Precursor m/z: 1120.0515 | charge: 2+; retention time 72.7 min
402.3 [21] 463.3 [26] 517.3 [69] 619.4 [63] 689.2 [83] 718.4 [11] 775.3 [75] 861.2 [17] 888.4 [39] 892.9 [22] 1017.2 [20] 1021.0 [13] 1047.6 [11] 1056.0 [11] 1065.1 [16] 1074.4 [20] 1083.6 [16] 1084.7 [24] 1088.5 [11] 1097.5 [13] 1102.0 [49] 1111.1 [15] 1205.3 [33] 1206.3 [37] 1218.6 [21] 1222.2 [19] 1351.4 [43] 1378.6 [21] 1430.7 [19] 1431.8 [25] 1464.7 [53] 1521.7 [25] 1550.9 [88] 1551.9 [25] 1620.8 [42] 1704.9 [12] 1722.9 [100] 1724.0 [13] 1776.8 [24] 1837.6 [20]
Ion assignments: [(463.3, "y2"), (619.4, "y4"), (718.4, "y5"), (775.3, "y6"), (888.4, "y7"), (1218.6, "y10"), (1378.6, "y11"), (1550.9, "y13"), (1722.9, "y15"), (1837.6, "y16"), (402.3, "b2"), (517.3, "b3"), (689.2, "b5"), (861.2, "b7"), (1351.4, "b11"), (1464.7, "b12"), (1521.7, "b13"), (1620.8, "b14"), (1776.8, "b16"), (1431.8, "y12-H2O"), (1704.9, "y15-H2O"), (1111.1, "p-H2O²⁺"), (1551.9, "y13+i"), (1724.0, "y15+i")]
Suggested sequence: (+229.16)-GDN(+0.98)GDTAC(+57.02)SNEIGVGVSK(+229.16)
Match confidence: very high, 98%
Formula: C85[13C]8H153N23[15N]2O36S
Calculated mass: 2238.0840 Da
Precursor error: +2.0 ppm
Share of listed intensity explained: 74%
Backbone bonds with an ion: 10 of 17
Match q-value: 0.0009
Source protein: Fibrillin-1 (FBN1, P35555)
Protein positions: 1542-1559
Measured neutral mass: 2238.088 Da

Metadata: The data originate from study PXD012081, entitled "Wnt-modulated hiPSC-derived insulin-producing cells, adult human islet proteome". Sample organism: Homo sapiens. Conditions of this sample: run type: fraction series; material: hiPSC-derived pancreatic endocrine cells and adult pancreatic islets (mixed in TMT pool); extract: basic pH reversed-phase peptide fraction. Protease used: trypsin. The instrument in this experiment was Orbitrap Fusion; ions were fragmented by CID. Fragments were measured at unit resolution, so match them within 0.5 m/z.